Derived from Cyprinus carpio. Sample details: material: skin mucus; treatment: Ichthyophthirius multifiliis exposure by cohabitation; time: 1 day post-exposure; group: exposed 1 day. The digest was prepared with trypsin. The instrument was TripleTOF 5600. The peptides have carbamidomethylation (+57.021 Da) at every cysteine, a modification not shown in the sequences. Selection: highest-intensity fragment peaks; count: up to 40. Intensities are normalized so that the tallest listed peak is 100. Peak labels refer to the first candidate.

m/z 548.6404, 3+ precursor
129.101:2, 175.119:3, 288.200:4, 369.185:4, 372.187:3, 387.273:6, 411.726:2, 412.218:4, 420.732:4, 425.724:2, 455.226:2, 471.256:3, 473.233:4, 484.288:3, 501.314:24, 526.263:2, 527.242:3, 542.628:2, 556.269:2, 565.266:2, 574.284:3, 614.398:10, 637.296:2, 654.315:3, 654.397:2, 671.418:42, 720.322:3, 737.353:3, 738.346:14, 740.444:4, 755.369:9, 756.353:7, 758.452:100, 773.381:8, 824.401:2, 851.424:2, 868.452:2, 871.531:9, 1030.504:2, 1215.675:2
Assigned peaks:
175.119 y1+
288.200 y2+
387.273 y3+
501.314 y4+
614.398 y5+
671.418 y6+
758.452 y7+
871.531 y8+
1215.675 y12+
773.381 b8+
1030.504 b11+
484.288 y4-NH3+
654.397 y6-NH3+
740.444 y7-H2O+
412.218 b4-NH3+
526.263 b5-H2O+
527.242 b5-NH3+
654.315 b7-H2O+
755.369 b8-H2O+
756.353 b8-NH3+
868.452 b9-H2O+
542.628 precursor-H2O+++
372.187 int(KDAG)
Peptide call: QATKDAGTISGLNVLR (prob. 0.99)
PTMs: none; Formula: C69H122N22O24; Calculated mass: 1642.9002 Da; Precursor mass error: -0.5 ppm; Intensity explained: 82%; Bond coverage: 9 of 15; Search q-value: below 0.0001; Measured neutral mass: 1642.899 Da